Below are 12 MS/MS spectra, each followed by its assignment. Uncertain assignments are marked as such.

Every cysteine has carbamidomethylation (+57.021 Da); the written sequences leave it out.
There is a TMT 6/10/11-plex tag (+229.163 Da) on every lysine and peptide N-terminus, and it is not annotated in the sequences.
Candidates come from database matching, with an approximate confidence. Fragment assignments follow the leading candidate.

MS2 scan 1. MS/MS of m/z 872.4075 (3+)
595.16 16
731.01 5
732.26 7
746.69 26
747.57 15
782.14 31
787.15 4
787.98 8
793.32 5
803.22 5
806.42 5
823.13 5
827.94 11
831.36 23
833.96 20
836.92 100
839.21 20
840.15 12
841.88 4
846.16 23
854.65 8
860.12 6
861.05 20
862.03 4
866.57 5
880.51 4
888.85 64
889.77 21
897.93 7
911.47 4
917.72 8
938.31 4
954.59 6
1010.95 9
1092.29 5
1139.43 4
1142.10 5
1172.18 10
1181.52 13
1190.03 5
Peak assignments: {"y_9": 938.31, "b_10(2+)": 746.69, "b_13(2+)": 888.85, "b_15(2+)": 1010.95, "b_19(2+)": 1190.03, "y_7 or b_11(2+)": 782.14, "y_8 or b_12(2+)": 839.21, "prec-H2O(3+)": 866.57}
Rank 1: VYINYYDM[Oxidation]NAANVGWNGSTFA (prob. 60%)

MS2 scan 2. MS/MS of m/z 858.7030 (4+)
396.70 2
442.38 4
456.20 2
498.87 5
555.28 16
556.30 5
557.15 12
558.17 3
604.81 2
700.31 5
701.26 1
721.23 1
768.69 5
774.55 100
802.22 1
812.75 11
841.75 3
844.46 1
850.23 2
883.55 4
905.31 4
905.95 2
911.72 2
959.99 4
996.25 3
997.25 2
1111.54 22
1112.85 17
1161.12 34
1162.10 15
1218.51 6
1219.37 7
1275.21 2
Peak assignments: {"y_6": 700.31, "y_17(2+)": 1112.85, "y_18(2+)": 1161.12, "y_18(3+)": 774.55, "y_19(2+)": 1218.51, "y_19(3+)": 812.75, "y_23(3+)": 959.99, "b_3": 555.28, "b_6": 883.55, "b_6(2+)": 442.38, "b_7(2+)": 498.87, "b_8": 1111.54, "b_9(2+)": 604.81, "b_3 iso1": 556.30, "y_6 iso1": 701.26}
Rank 1: LLVPCALDPPNTNCYVCASKPEVTVR (prob. 90%)

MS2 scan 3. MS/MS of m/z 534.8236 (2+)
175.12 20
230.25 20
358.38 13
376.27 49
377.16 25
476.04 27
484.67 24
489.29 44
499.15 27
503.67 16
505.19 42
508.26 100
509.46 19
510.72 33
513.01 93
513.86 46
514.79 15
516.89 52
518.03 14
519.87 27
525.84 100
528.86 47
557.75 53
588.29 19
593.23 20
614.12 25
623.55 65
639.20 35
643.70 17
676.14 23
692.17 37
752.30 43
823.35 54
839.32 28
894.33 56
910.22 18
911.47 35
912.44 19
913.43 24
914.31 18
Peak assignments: {"y_1": 175.12, "y_5": 593.23, "y_6": 692.17, "b_2": 476.04, "b_3": 639.20, "b_4": 752.30, "b_5": 823.35, "b_6": 894.33, "prec-H2O(2+)": 525.84}
Rank 1: FVYIAAR (prob. 98%)

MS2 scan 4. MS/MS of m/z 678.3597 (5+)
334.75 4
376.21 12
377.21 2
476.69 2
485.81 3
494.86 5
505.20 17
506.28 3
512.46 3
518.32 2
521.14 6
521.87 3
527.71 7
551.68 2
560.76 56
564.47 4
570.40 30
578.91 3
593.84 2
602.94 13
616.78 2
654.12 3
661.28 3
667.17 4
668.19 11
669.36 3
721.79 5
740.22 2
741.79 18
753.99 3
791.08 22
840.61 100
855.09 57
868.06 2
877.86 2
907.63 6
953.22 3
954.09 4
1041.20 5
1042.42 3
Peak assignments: {"y_1": 376.21, "y_2": 505.20, "y_3": 668.19, "y_3(2+)": 334.75, "y_13(2+)": 855.09, "b_14(2+)": 791.08, "b_15(2+)": 840.61, "y_11(2+) or b_13(2+)": 741.79, "y_1 iso1": 377.21, "y_2 iso1": 506.28, "y_3 iso1": 669.36}
Rank 1: AALAGGTTMIIDHVVPEPESSLTEAYEK (prob. 90%)

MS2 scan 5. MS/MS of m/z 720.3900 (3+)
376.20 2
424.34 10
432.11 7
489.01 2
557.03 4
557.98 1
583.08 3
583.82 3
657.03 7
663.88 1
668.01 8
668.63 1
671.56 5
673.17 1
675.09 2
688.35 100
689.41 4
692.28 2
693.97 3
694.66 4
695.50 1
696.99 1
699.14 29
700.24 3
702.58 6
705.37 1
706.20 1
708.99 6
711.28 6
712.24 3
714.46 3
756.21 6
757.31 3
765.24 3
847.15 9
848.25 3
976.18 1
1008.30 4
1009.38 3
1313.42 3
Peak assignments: {"y_6": 847.15, "y_6(2+)": 424.34, "b_5": 756.21, "y_4-H2O": 675.09, "b_10-H2O(2+)": 583.08, "prec-H2O(3+)": 714.46, "b_5 iso1": 757.31, "y_6 iso1": 848.25}
Rank 1: LVNTVPSATAEPGDSDK (prob. 90%)

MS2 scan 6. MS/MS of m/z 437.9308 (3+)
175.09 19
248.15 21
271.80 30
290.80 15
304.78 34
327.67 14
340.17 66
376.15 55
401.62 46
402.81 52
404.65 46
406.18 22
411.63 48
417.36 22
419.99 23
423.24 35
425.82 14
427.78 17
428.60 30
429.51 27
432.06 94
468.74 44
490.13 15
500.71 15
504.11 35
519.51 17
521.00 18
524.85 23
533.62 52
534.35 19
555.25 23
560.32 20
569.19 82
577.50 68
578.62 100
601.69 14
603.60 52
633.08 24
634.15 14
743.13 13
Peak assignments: {"y_1": 376.15, "y_2": 504.11, "y_3": 633.08, "b_2(2+)": 248.15, "b_3(2+)": 304.78, "b_4(2+)": 340.17, "b_5(2+)": 404.65, "b_6(2+)": 468.74, "prec-H2O(3+)": 432.06}
Rank 1: HQLAEQK (prob. 98%)

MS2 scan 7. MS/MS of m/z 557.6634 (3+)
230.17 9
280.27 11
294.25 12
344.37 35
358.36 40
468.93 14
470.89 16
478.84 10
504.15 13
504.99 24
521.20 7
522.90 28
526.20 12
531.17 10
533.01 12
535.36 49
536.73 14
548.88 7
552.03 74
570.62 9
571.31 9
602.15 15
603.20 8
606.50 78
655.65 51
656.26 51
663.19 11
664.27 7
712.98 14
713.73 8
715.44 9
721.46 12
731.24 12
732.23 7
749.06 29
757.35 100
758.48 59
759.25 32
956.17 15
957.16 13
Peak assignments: {"y_4": 531.17, "y_5": 602.15, "y_6": 731.24, "y_8": 956.17, "y_8(2+)": 478.84, "b_1(2+)": 294.25, "b_2": 715.44, "b_2(2+)": 358.36, "b_4(2+)": 470.89, "b_5(2+)": 535.36, "b_6(2+)": 570.62, "b_7(2+)": 606.50, "b_8(2+)": 656.26, "b_9(2+)": 749.06, "b_5-H2O(2+)": 526.20, "y_6 iso1": 732.23}
Rank 1: KQPQEAAVWR (prob. 99%)

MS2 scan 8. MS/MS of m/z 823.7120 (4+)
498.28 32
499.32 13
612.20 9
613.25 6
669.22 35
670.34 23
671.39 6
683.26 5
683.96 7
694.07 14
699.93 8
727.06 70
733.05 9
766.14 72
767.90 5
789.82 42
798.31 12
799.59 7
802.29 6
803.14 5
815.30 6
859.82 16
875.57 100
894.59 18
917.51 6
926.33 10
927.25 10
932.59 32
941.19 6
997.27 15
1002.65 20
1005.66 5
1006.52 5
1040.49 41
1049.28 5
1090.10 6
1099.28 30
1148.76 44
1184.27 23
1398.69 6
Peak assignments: {"y_4": 498.28, "y_5": 612.20, "y_6": 669.22, "y_7": 798.31, "y_8": 926.33, "y_9": 997.27, "b_11(2+)": 683.26, "b_15(2+)": 859.82, "b_16(2+)": 941.19, "b_17(2+)": 1005.66, "y_4 iso1": 499.32}
Rank 1: ILVDLANPSGRPALAYESVVAQEGNPILR (prob. 90%)

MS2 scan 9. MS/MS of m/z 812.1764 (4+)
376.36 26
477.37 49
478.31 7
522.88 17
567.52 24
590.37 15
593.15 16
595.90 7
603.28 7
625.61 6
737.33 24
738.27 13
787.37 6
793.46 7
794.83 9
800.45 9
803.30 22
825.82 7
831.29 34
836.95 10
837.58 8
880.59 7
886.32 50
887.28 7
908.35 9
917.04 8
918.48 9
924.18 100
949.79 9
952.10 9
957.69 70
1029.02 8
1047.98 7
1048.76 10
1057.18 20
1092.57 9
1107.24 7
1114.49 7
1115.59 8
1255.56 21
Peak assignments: {"y_1": 376.36, "y_2": 477.37, "y_3": 590.37, "y_4": 737.33, "y_15(2+)": 949.79, "y_17(2+)": 1029.02, "y_18(2+)": 1057.18, "y_19(2+)": 1092.57, "b_10(2+)": 567.52, "b_11(2+)": 595.90, "b_24(2+)": 1255.56, "y_18-H2O(2+)": 1047.98, "b_10-H2O": 1115.59, "y_2 iso1": 478.31, "y_4 iso1": 738.27}
Rank 1: GNSGLGFSIAGGTDNPHIGDDPSIFITK (prob. 90%)

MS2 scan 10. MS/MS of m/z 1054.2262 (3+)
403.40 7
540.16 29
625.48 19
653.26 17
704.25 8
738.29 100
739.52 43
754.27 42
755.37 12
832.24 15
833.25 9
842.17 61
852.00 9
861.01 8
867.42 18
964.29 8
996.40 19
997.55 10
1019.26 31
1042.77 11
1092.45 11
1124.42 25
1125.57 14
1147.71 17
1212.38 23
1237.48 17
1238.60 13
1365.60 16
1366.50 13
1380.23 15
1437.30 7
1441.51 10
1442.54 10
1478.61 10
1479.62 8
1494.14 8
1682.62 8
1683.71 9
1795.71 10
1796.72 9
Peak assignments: {"y_4": 540.16, "y_5": 653.26, "y_6": 754.27, "y_7": 867.42, "y_8": 996.40, "y_9": 1124.42, "y_10": 1237.48, "y_11": 1365.60, "y_12": 1478.61, "y_20(2+)": 1212.38, "b_4": 738.29, "b_6": 964.29, "b_7": 1092.45, "b_10": 1441.51, "b_12": 1682.62, "b_12(2+)": 842.17, "b_13": 1795.71, "b_15(2+)": 1019.26, "b_17(2+)": 1147.71, "b_21(2+)": 1380.23, "b_23(2+)": 1494.14, "y_6 iso1": 755.37, "y_8 iso1": 997.55, "y_9 iso1": 1125.57, "y_10 iso1": 1238.60, "y_11 iso1": 1366.50, "b_10 iso1": 1442.54, "y_12 iso1": 1479.62, "b_12 iso1": 1683.71, "b_13 iso1": 1796.72}
Rank 1: FTFIPEQSFDQLLQLQEITLHNNR (prob. 99%)

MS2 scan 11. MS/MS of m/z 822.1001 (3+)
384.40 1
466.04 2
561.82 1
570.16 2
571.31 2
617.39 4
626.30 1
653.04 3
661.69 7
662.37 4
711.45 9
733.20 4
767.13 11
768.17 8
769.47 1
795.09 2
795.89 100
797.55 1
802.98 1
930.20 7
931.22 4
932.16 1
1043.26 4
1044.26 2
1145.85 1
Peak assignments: {"y_6": 767.13, "y_7": 930.20, "y_8": 1043.26, "b_3": 570.16, "b_4": 733.20, "b_10(2+)": 661.69, "b_11(2+)": 711.45, "y_7 iso1": 931.22, "y_8 iso1": 1044.26}
Rank 1: NLLYSSQSEAVLYPVCHVR (prob. 90%)

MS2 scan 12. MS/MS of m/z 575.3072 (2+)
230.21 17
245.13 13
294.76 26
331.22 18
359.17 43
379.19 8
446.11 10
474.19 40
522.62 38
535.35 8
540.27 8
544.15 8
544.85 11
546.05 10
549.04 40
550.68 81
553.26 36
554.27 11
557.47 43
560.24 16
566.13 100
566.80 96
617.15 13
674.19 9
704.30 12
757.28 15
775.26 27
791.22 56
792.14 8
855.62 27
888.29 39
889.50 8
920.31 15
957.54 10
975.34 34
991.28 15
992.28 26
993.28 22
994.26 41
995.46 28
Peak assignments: {"y_7": 704.30, "y_8": 791.22, "b_1": 359.17, "b_2": 446.11, "b_4": 617.15, "b_5": 674.19, "b_6": 775.26, "b_7": 888.29, "b_8": 975.34, "b_6-H2O": 757.28, "a_1": 331.22, "prec-H2O(2+)": 566.13, "y_8 iso1": 792.14}
Rank 1: ESGNGTLSR (prob. 99%)

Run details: Species: Mus musculus. Digestion of the proteins employed trypsin. How were the ions fragmented? By CID. Fragment m/z values are accurate only to about 0.5.